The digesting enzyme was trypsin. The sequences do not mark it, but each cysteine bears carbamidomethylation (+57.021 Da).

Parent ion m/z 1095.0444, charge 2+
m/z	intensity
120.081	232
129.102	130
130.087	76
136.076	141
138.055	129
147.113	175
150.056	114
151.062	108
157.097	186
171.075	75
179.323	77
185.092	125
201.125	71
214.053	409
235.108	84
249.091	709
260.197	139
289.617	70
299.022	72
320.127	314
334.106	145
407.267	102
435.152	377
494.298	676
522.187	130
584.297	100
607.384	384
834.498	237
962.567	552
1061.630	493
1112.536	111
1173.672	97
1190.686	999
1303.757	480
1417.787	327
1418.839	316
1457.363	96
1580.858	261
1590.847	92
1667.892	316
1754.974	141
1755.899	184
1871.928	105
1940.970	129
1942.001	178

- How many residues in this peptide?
  Number of residues: 19.

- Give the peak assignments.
  1190.686 (y10+), 249.091 (b2+), 494.298 (y4+), 962.567 (y8+), 1061.630 (y9+), 1303.757 (y11+), 607.384 (y5+), 435.152 (b4+), 1417.787 (y12+), 1667.892 (y14+), 320.127 (b3+), 1580.858 (y13+), 834.498 (y7+), 120.081 (imm(F)), 147.113 (y1+), 334.106 (int. M(ox)AD), 136.076 (imm(Y)), 260.197 (y2+), 129.102 (y1-H2O+), 522.187 (b5+), 1940.970 (y17+), 185.092 (b2-CH4SO+), 407.267 (y3+), 1173.672 (y10-NH3+), 235.108 (int. SF), 130.087 (y1-NH3+), 201.125 (int. LS)

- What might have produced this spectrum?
  TM(ox)ADSSYNLEVQNILSFLK
Match confidence: confident, 99%
Competing matches: none found

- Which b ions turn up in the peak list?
  b2, b3, b4 and b5.

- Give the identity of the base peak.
  The ion y10+ accounts for m/z 1190.686: the last 10 residues (EVQNILSFLK), charge 1+.

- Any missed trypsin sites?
  No missed sites.